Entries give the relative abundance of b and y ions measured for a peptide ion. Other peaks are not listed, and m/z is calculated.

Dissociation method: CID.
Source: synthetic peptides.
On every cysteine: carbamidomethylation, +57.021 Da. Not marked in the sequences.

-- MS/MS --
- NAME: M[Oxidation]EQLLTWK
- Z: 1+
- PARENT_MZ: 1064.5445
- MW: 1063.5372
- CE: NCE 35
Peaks
(405.144,124) = b3, (434.240,567) = y3, (518.228,246) = b4, (547.324,246) = y4
(631.312,253) = b5, (660.408,160) = y5, (732.360,506) = b6, (788.466,452) = y6
(917.509,47) = y7, (918.439,1000) = b7

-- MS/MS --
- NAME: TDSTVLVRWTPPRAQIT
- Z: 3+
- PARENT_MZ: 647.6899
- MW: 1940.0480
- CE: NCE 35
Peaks
(217.082,60) = b2, (233.150,11) = y2, (304.114,12) = b3, (343.203,11) = y6^2+
(361.208,9) = y3, (391.730,321) = y7^2+, (405.162,16) = b4, (432.245,4) = y4
(436.745,47) = b8^2+, (442.253,25) = y8^2+, (504.230,81) = b5, (529.785,58) = b9^2+
(535.293,31) = y9^2+, (580.309,890) = b10^2+, (588.346,124) = y5, (613.344,182) = y10^2+
(617.314,98) = b6, (628.835,91) = b11^2+, (662.878,280) = y11^2+, (677.362,5) = b12^2+
(685.399,80) = y6, (716.383,40) = b7, (719.420,704) = y12^2+, (755.412,23) = b13^2+
(768.954,322) = y13^2+, (782.452,1000) = y7, (790.931,17) = b14^2+, (819.478,208) = y14^2+
(854.960,220) = b15^2+, (862.994,914) = y15^2+, (872.484,54) = b8, (883.500,57) = y8
(911.502,493) = b16^2+, (920.507,53) = y16^2+, (1058.563,35) = b9, (1069.579,44) = y9
(1159.611,78) = b10, (1225.680,1) = y10

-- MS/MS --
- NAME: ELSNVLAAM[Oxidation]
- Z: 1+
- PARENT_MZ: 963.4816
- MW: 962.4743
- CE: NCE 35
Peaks
(308.127,43) = y3, (330.166,5) = b3, (421.212,238) = y4, (444.209,13) = b4
(520.280,56) = y5, (543.277,157) = b5, (634.323,44) = y6, (656.361,462) = b6
(721.355,100) = y7, (727.398,462) = b7, (798.436,1000) = b8, (834.439,14) = y8

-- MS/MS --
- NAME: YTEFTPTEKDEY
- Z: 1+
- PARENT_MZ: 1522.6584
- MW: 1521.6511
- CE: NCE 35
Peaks
(426.151,1) = y3, (541.229,5) = b4, (554.246,95) = y4, (642.277,21) = b5
(683.288,86) = y5, (739.330,14) = b6, (784.336,28) = y6, (840.377,14) = b7
(881.389,1000) = y7, (969.420,72) = b8, (982.436,217) = y8, (1097.515,58) = b9
(1129.505,164) = y9, (1212.542,427) = b10, (1258.547,128) = y10, (1341.584,722) = b11
(1359.595,90) = y11

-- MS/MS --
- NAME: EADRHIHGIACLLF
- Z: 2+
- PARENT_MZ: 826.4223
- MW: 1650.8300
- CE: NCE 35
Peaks
(279.170,4) = y2, (316.114,1) = b3, (392.254,5) = y3, (430.212,22) = b7^2+
(472.215,24) = b4, (515.265,96) = b9^2+, (522.289,3) = y9^2+, (550.783,89) = b10^2+
(552.285,32) = y4, (609.274,42) = b5, (623.322,47) = y5, (630.799,294) = b11^2+
(668.869,69) = y11^2+, (687.341,719) = b12^2+, (722.358,260) = b6, (726.382,33) = y12^2+
(736.406,24) = y6, (743.883,1000) = b13^2+, (761.901,53) = y13^2+, (793.428,66) = y7
(859.417,290) = b7, (916.438,34) = b8, (930.487,219) = y8, (1029.522,257) = b9
(1043.571,33) = y9, (1100.560,119) = b10, (1180.630,14) = y10, (1260.590,4) = b11
(1336.731,1) = y11, (1373.674,7) = b12, (1451.758,2) = y12

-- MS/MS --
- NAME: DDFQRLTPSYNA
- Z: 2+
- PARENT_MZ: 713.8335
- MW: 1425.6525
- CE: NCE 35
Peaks
(204.098,4) = y2, (231.061,1) = b2, (367.161,18) = y3, (378.130,3) = b3
(388.190,1) = b6^2+, (454.193,9) = y4, (506.188,5) = b4, (525.272,1) = y9^2+
(530.757,1) = b9^2+, (551.246,827) = y5, (598.807,27) = y10^2+, (612.288,32) = b10^2+
(652.294,107) = y6, (656.320,15) = y11^2+, (662.289,25) = b5, (669.310,191) = b11^2+
(765.378,18) = y7, (775.373,129) = b6, (876.421,1000) = b7, (921.479,16) = y8
(973.474,4) = b8, (1049.537,8) = y9, (1060.506,32) = b9, (1196.606,2) = y10
(1223.569,78) = b10, (1337.612,1) = b11

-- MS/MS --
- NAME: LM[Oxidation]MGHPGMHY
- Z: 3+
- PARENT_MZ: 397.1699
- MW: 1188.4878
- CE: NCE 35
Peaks
(182.081,206) = y1, (261.127,141) = b2, (293.627,139) = b5^2+, (302.631,708) = y5^2+
(319.140,24) = y2, (342.154,13) = b6^2+, (371.160,74) = y6^2+, (392.167,8) = b3
(436.185,9) = b8^2+, (449.189,26) = b4, (450.181,20) = y3, (465.191,1000) = y8^2+
(504.714,277) = b9^2+, (507.202,126) = y4, (538.709,505) = y9^2+, (586.248,251) = b5
(604.255,216) = y5, (740.322,1) = b7, (741.314,3) = y6, (798.335,11) = y7
(871.362,6) = b8, (929.376,1) = y8

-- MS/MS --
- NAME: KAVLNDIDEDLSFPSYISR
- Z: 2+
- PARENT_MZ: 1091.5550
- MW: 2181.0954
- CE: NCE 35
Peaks
(375.235,41) = y3, (412.292,57) = b4, (526.335,35) = b5, (538.298,43) = y4
(557.275,2) = b10^2+, (613.817,8) = b11^2+, (625.330,33) = y5, (641.362,131) = b6
(657.322,6) = y11^2+, (657.333,6) = b12^2+, (714.836,6) = y12^2+, (722.383,1000) = y6
(754.446,146) = b7, (771.378,19) = y13^2+, (779.393,13) = b14^2+, (828.891,7) = y14^2+
(869.452,660) = y7, (869.473,660) = b8, (885.913,21) = y15^2+, (904.441,30) = b16^2+
(942.455,32) = y16^2+, (956.484,885) = y8, (960.983,69) = b17^2+, (991.989,53) = y17^2+
(998.515,344) = b9, (1004.499,39) = b18^2+, (1027.507,210) = y18^2+, (1069.568,938) = y9
(1113.542,233) = b10, (1184.595,234) = y10, (1226.626,150) = b11, (1313.637,650) = y11
(1313.658,650) = b12, (1428.664,490) = y12, (1460.727,482) = b13, (1541.748,377) = y13
(1557.780,35) = b14, (1644.812,23) = b15, (1656.775,207) = y14, (1770.818,281) = y15
(1807.875,35) = b16, (1883.902,170) = y16, (1920.959,69) = b17, (1982.971,60) = y17